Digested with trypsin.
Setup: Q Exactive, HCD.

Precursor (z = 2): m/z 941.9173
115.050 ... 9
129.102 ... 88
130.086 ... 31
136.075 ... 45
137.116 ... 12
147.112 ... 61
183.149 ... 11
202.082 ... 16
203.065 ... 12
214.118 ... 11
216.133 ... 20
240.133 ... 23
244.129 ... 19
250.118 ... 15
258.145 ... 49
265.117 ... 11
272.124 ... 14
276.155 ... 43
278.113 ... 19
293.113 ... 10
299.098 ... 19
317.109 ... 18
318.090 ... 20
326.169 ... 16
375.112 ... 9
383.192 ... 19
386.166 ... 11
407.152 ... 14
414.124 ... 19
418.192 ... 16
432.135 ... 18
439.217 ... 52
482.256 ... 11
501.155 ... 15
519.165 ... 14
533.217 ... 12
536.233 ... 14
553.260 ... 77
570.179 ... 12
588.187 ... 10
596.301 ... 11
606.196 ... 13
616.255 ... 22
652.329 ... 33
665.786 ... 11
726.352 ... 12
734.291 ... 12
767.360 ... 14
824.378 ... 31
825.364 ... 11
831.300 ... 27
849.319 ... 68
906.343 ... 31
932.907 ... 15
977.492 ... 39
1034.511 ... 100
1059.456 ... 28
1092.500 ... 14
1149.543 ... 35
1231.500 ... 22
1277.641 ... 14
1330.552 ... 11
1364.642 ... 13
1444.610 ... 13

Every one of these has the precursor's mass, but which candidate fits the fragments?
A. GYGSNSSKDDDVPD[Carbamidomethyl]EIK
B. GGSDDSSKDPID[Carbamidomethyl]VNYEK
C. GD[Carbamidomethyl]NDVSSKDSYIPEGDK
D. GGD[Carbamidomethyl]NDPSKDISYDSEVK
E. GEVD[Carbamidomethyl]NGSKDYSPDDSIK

Best fit: B

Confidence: 0.90
Annotation:
115.050 b2
129.102 y1-H2O
130.086 y1-NH3
136.075 imm Y
147.112 y1
202.082 b3
203.065 int SD
214.118 int VN
216.133 int SK
244.129 int KD
250.118 int NY-CO
258.145 y2-H2O
265.117 int YE-CO
272.124 int D[Carbamidomethyl]V
276.155 y2
278.113 int NY
293.113 int YE
299.098 b4-H2O
317.109 b4
318.090 int SDD
326.169 int DPI
375.112 int GSDD
383.192 int PID[Carbamidomethyl]
386.166 int D[Carbamidomethyl]VN
407.152 int NYE
414.124 b5-H2O
418.192 int DSSK
432.135 b5
439.217 y3
482.256 int PID[Carbamidomethyl]V
501.155 b6-H2O
519.165 b6
536.233 y4-NH3
553.260 y4
588.187 b7-H2O
596.301 int PID[Carbamidomethyl]VN
606.196 b7
616.255 b12²⁺
652.329 y5
665.786 b13²⁺
726.352 y12²⁺
734.291 b8
824.378 y6
831.300 b9-H2O
849.319 b9
932.907 prec-H2O²⁺
1034.511 y8
1059.456 b11
1149.543 y9
1231.500 b12
1277.641 y10
1444.610 b14